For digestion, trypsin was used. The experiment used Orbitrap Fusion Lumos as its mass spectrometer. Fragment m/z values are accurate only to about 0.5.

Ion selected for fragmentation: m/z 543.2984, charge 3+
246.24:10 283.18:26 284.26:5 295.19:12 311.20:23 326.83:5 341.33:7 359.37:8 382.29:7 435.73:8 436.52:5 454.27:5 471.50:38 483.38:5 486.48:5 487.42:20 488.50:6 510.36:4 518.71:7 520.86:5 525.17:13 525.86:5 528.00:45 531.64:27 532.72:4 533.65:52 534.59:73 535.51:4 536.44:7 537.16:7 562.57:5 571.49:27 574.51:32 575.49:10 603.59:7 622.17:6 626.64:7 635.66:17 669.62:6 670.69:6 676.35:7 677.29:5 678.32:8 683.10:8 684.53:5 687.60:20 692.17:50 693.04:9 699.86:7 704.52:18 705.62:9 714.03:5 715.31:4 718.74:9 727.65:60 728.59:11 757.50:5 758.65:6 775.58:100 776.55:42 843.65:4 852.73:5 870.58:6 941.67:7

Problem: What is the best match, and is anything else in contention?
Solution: {"REPVSTAEALSQIAR": 0.99}

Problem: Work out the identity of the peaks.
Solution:
y2+: 246.24
y3+: 359.37
y4+: 487.42
y5+: 574.51
y6+: 687.60
y7+: 758.65
b8+: 870.58
b9++: 471.50
b10++: 528.00
b11++: 571.49
b12++: 635.66
b13++: 692.17
b14++: 727.65
y3-H2O+: 341.33
y6-H2O+: 669.62
b14-H2O++: 718.74
y4+ iso1: 488.50
y5+ iso1: 575.49

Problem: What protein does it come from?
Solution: HECT-type E3 ubiquitin transferase (UPL1-1, D8T159), residues 946 to 960 (shared; other genes: 1).